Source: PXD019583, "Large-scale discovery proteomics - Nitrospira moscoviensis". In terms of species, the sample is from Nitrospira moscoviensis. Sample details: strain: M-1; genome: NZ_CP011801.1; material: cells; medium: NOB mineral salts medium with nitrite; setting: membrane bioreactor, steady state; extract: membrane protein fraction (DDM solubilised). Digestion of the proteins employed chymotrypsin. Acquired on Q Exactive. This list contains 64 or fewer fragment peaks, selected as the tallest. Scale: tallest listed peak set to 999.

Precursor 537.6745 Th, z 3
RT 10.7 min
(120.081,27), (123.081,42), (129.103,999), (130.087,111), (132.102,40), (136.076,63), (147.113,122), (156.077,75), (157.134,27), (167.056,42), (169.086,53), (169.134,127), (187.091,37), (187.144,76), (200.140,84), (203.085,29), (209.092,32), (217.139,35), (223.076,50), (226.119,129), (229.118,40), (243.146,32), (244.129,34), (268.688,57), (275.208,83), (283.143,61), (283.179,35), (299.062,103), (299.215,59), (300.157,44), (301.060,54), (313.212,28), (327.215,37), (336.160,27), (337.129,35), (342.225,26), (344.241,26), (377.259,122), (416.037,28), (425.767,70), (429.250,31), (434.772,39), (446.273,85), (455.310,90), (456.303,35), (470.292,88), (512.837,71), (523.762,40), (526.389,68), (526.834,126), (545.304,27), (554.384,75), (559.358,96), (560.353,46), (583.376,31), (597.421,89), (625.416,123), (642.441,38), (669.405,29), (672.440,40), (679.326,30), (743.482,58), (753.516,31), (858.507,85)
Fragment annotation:
120.081  b2-NH3^2
129.103  y1-H2O
130.087  y1-NH3
147.113  y1
268.688  b5-H2O^2
275.208  y2
300.157  internal-DAI
313.212  b6^2
327.215  b3
377.259  b7^2
425.767  b8-H2O^2
429.250  y4-NH3
434.772  b8^2
446.273  y4
455.310  b4
470.292  b9^2
526.834  b10^2
554.384  b5
559.358  y5
583.376  b11^2
597.421  a6
625.416  b6
672.440  y6
743.482  y7
753.516  b7
858.507  y8
Matches:
* RVAKVAKDAILGNKK: 99%
Explained intensity: 60%
Cleavages seen: 11 of 14
Protein's organism: Nitrospira moscoviensis
Measured neutral mass: 1610.002 Da
Order not fixed by the main ion series: R1-A3, G12-N13